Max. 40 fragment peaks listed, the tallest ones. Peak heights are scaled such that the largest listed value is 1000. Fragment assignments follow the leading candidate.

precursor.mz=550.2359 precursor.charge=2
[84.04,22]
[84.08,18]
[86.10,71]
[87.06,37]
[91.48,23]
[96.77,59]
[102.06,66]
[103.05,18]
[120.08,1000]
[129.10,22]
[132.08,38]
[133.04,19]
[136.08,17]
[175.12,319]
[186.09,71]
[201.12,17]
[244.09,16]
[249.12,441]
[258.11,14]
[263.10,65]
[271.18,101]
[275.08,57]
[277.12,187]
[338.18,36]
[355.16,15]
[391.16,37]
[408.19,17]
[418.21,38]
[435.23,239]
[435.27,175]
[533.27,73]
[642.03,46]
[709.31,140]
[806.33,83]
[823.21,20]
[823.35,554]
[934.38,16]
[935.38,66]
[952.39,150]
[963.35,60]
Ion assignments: 84.04 imm(E-18), 87.06 imm(N), 102.06 imm(E), 120.08 imm(F), 133.04 imm(C(cam)), 136.08 imm(Y), 175.12 y1, 244.09 internal-EN, 249.12 a2, 275.08 internal-NC[+57.0215], 277.12 b2, 338.18 y2, 355.16 y5^2, 391.16 b3, 418.21 y3-17, 435.23 y3, 709.31 y5, 806.33 y6-17, 823.35 y6, 934.38 y7-18, 952.39 y7
Interpretation: FENC[+57.0215]NPYR, probability 99%
Mods: carbamidomethylation on C4; Formula: C47H66N14O15S; Mass error: +1.8 ppm; Residues whose order the peaks leave open: C4-N5

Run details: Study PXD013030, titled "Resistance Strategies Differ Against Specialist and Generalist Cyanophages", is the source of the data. The sample: organism: Synechococcus; treatment: cyanophage infection. The peptides result from digestion with trypsin. Instrument = Q Exactive; fragmentation = HCD.